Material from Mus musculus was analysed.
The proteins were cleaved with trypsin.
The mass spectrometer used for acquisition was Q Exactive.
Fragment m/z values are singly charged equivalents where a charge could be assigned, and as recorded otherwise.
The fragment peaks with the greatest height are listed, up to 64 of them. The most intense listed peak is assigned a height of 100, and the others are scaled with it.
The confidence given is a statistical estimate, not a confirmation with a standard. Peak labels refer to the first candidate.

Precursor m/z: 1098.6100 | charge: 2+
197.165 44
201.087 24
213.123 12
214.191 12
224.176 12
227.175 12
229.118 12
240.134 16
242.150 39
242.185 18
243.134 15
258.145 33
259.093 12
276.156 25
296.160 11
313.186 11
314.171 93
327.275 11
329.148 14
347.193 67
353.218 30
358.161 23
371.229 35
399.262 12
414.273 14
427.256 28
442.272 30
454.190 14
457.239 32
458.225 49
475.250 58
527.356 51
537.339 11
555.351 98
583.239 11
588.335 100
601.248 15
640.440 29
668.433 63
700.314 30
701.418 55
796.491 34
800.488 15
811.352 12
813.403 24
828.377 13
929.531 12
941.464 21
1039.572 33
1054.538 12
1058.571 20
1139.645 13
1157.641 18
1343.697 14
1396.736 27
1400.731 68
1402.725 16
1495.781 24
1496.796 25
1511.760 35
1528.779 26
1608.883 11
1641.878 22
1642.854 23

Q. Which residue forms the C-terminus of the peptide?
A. It is lysine (K).

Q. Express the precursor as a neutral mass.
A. From (m/z − 1.00728) × 2 we get 2195.205 Da.

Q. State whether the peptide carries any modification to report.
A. No, nothing to report.

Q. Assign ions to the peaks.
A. y2 = 276.156, y3 = 347.193, y4 = 475.250, y5 = 588.335, y6 = 701.418, y7 = 800.488, y8 = 929.531, y9 = 1058.571, y10 = 1157.641, y12 = 1343.697, y13 = 1400.731, y14 = 1528.779, y15 = 1641.878, b2 = 242.185, b3 = 371.229, b4 = 442.272, b5 = 555.351, b6 = 668.433, b7 = 796.491, b10 = 1039.572, b13 = 1396.736, b15 = 1608.883, y2-H2O = 258.145, y4-H2O = 457.239, y4-NH3 = 458.225, y14-NH3 = 1511.760, b2-H2O = 224.176, b3-H2O = 353.218, b5-H2O = 537.339, a2 = 214.191, a4 = 414.273, a5 = 527.356, a6 = 640.440, internal EA = 201.087, internal LL = 227.175, internal EV = 229.118, internal LQ = 242.150, internal LE = 243.134, internal EE = 259.093, internal LEA-H2O = 296.160, internal LQA = 313.186, internal LEA = 314.171, internal QAE = 329.148, internal EVE = 358.161, internal LEAL = 427.256

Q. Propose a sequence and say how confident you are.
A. KLEALLQGGEVEEVILQAEK
Posterior probability: 0.99
Alternative assignments: none

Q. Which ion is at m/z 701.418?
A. Identity of m/z 701.418: y6 - the last 6 residues (ILQAEK), charge 1+.